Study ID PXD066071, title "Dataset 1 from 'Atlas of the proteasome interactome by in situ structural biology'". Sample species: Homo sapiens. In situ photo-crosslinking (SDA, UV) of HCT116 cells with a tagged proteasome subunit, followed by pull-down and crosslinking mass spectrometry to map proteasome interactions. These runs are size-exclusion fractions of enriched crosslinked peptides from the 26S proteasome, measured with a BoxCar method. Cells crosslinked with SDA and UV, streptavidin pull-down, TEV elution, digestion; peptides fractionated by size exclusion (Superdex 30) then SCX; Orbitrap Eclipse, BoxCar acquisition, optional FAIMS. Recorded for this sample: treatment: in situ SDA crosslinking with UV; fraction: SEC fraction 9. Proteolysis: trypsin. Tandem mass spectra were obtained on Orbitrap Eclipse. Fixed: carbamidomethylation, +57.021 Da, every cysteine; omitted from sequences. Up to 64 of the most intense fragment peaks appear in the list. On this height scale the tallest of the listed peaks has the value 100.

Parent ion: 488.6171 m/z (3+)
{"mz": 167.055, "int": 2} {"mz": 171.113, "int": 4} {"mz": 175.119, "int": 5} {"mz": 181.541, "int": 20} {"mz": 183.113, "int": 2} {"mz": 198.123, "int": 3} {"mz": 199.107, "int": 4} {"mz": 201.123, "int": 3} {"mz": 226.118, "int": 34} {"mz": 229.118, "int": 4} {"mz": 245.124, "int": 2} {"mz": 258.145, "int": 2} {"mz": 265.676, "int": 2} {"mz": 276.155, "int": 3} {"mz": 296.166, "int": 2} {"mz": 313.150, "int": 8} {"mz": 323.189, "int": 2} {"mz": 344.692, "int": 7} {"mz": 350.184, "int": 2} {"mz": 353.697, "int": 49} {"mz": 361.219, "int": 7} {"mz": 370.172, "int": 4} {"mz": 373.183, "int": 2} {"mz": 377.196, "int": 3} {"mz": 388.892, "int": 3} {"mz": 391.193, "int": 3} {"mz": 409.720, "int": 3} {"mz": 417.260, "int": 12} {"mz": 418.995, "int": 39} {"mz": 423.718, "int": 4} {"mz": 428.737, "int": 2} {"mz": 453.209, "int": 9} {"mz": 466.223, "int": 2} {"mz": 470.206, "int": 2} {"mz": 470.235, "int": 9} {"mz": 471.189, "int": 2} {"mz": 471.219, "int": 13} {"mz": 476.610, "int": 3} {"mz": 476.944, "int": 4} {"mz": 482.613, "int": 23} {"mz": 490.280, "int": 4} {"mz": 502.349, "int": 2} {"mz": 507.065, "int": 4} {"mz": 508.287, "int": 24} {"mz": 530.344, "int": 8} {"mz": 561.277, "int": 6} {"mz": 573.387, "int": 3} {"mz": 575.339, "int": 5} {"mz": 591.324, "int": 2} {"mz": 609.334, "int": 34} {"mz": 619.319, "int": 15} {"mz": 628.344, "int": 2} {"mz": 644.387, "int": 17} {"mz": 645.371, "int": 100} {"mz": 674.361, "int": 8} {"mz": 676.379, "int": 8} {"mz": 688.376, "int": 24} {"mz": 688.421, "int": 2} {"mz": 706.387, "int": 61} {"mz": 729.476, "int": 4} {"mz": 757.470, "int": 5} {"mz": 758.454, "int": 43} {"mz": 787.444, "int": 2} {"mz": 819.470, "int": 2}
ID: RFILN[Deamidated]LPTFSVR - 99%
Formula: C69H110N18O17; Calculated monoisotopic mass: 1462.8296 Da; Mass error: -0.1 ppm; Explained intensity: 62%; Bond coverage: 8 of 11; Protein: Proteasome subunit beta type-2 (PSMB2, P49721); Protein positions: 170-181; Organism: Homo sapiens; Residues whose order the peaks leave open: R1-I3, S10-V11
Ions assigned: 645.371 b5, 706.387 y6, 353.697 y6++, 758.454 b6, 609.334 y5, 688.376 y6-H2O, 508.287 y4, 482.613 prec-H2O+++, 417.260 b3, 530.344 b4, 361.219 y3, 344.692 y6-H2O++, 175.119 y1, 171.113 internal PT-CO, 490.280 y4-H2O, 199.107 internal PT, 229.118 internal LN[Deamidated], 201.123 internal LN[Deamidated]-CO, 591.324 y5-H2O, 502.349 a4, 323.189 b5++, 819.470 y7, 265.676 b4++, 296.166 y5-H2O++, 628.344 b5-NH3